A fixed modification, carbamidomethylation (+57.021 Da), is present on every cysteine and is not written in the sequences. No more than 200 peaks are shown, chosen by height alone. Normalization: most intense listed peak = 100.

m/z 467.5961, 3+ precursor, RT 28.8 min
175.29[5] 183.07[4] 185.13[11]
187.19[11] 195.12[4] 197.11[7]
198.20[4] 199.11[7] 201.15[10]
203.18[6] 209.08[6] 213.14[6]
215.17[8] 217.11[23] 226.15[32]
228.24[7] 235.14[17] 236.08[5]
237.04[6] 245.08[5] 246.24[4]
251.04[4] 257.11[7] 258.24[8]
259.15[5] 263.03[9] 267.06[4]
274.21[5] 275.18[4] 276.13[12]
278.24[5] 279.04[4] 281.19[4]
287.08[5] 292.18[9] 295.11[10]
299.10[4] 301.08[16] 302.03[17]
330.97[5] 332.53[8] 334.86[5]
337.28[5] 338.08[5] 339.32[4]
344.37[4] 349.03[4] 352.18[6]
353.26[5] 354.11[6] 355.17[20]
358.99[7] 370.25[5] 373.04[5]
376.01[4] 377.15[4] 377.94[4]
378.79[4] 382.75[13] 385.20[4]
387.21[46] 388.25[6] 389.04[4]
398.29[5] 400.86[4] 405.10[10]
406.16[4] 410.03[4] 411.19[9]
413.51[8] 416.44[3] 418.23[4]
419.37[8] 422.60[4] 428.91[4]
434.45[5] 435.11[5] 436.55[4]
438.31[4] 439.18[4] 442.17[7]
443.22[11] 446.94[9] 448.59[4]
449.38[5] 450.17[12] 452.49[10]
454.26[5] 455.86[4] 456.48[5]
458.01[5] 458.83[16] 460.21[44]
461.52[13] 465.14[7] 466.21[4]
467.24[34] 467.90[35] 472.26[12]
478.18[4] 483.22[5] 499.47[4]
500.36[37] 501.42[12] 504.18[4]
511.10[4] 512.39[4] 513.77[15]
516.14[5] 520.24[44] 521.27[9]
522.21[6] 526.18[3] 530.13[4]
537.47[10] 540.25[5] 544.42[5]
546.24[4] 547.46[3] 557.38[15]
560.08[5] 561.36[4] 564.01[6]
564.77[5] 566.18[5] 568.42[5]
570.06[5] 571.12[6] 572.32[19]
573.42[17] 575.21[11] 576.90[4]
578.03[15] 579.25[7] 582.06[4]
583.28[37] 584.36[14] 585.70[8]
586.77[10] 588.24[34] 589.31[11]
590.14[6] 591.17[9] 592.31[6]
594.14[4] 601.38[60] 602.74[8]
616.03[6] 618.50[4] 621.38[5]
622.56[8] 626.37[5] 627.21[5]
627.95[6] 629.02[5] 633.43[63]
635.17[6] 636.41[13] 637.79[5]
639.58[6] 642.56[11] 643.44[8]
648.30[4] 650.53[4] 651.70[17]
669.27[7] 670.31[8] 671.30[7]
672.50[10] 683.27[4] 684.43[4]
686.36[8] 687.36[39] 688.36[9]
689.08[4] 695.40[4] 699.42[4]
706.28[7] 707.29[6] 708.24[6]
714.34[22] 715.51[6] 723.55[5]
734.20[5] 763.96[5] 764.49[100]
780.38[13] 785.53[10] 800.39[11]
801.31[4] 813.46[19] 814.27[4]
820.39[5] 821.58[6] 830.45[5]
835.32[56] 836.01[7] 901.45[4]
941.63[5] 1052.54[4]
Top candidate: RTEITIVKPQES [0.99]
Calculated mass: 1399.7671 Da | Precursor error: -0.4 ppm | Intensity explained: 28% | Backbone bonds with an ion: 9 of 11 | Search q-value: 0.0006 | Protein: Septin-9 (Septin9, Q80UG5) | Organism: Mus musculus | Neutral mass: 1399.766 Da | Termini: one end was not made by the enzyme
Peaks accounted for:
  235.14 y2
  460.21 y4
  588.24 y5
  687.36 y6
  800.39 y7
  572.32 y10 2+
  258.24 b2
  387.21 b3
  500.36 b4
  601.38 b5
  714.34 b6
  813.46 b7
  941.63 b8
  520.24 b9 2+
  217.11 y2-H2O
  443.22 y4-NH3
  583.28 b5-H2O
  472.26 a4
  388.25 b3 13C
  501.42 b4 13C
  584.36 b5-H2O 13C
  589.31 y5 13C
  688.36 y6 13C
  715.51 b6 13C
  801.31 y7 13C
  814.27 b7 13C

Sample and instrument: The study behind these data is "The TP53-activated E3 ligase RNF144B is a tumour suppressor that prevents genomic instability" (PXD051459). Species of origin: Mus musculus. Conditions of this sample: material: oncogene-expressing (E1A, HRas G12V) mouse embryonic fibroblasts; genotype: Rnf144b knockdown (shRNA); medium: DMEM with 10% FBS. Proteins were cut into peptides with trypsin. Data were collected with HCD fragmentation on Orbitrap Eclipse. Fragments were measured at unit resolution, so match them within 0.5 m/z.